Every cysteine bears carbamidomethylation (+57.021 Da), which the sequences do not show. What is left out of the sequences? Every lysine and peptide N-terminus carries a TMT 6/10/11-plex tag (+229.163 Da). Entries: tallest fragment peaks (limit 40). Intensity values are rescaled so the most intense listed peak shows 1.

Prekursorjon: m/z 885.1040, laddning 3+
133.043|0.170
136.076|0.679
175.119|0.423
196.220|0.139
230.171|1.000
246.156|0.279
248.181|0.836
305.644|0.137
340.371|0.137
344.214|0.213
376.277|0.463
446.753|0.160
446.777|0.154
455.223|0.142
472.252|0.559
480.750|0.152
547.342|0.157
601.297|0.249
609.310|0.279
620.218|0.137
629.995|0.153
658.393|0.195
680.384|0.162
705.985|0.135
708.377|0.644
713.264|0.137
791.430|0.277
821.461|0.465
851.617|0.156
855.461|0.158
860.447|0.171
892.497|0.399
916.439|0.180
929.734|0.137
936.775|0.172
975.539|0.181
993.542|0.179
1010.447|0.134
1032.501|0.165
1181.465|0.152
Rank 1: YESVIATLCENLDSLDEPEAR
P(correct): 99%
Mods: only the fixed ones | Molecular formula: C110[13C]4H182N27[15N]O42S | Precursor error: +4.1 ppm | Cleavages seen: 10 of 20 | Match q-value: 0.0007 | Neutral mass: 2652.290 Da
Annotation: Imm-C(cam) (133.043) | Imm-Y (136.076) | y1 (175.119) | cleaved tag (230.171) | y2 (246.156) | y4-NH3 (455.223) | y4 (472.252) | y5 (601.297) | b3 (609.310) | a4 (680.384) | b4 (708.377) | b5 (821.461) | b6 (892.497) | y8 (916.439) | b7-H2O (975.539) | b7 (993.542)

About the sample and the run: Species: Mus musculus. Sample conditions: material: spinal cord, Triton X-100 insoluble fraction; extract: 0.5% Triton X-100 insoluble fraction. Digestion was done with trypsin. Instrument | Orbitrap Fusion Lumos.